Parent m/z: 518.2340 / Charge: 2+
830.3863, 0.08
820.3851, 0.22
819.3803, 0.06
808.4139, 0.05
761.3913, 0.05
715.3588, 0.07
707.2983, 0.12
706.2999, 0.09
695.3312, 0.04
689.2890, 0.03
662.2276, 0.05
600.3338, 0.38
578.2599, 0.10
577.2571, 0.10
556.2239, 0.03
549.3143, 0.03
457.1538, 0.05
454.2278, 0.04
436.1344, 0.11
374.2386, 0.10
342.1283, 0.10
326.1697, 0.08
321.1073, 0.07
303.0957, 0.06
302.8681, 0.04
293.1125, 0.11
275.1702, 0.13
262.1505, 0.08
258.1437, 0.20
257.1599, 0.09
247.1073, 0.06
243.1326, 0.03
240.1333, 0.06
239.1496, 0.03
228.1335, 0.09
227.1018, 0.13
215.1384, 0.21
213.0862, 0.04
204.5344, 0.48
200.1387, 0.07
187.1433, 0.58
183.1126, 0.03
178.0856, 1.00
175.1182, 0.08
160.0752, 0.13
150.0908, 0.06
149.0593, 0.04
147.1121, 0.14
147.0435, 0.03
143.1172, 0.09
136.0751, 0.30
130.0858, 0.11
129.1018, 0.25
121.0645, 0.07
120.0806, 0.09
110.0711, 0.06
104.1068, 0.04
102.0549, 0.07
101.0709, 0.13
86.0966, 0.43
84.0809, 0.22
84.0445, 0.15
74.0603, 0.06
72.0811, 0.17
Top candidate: (+42.01)-YDDPEVQK, 85%
Formula: C45H66N10O18; Calculated mass: 1034.4557 Da; Precursor mass error: -2.1 ppm; Matched intensity: 51%; Cleavages seen: 6 of 7; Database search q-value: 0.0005; Neutral mass: 1034.453 Da; Residues the ladder does not order: P4-E5
Peak identities: a1 at 178.0856, y5 at 600.3338, imm Y at 136.0751, y1-H2O at 129.1018, imm K-NH3 at 84.0809, y2-NH3 at 258.1437, imm V at 72.0811, imm E-H2O at 84.0445, y1 at 147.1121, y2 at 275.1702, imm Q at 101.0709, b3 at 436.1344, y1-NH3 at 130.0858, a2 at 293.1125, DPE internal at 342.1283, y3 at 374.2386, y2-H2O at 257.1599, PEV internal at 326.1697, y7 at 830.3863, y6 at 715.3588, imm E at 102.0549, b2 at 321.1073, b2-H2O at 303.0957, DDPE internal at 457.1538, b5 at 662.2276, PEVQ internal at 454.2278

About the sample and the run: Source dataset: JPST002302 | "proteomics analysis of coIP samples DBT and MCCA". This sample is of Mus musculus origin. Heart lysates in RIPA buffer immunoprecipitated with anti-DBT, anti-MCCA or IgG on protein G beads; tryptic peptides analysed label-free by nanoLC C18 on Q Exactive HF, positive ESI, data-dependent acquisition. Conditions of this sample: genotype: wild type; treatment: IgG control pull-down. The sample was digested using trypsin. Fragmentation was carried out by HCD.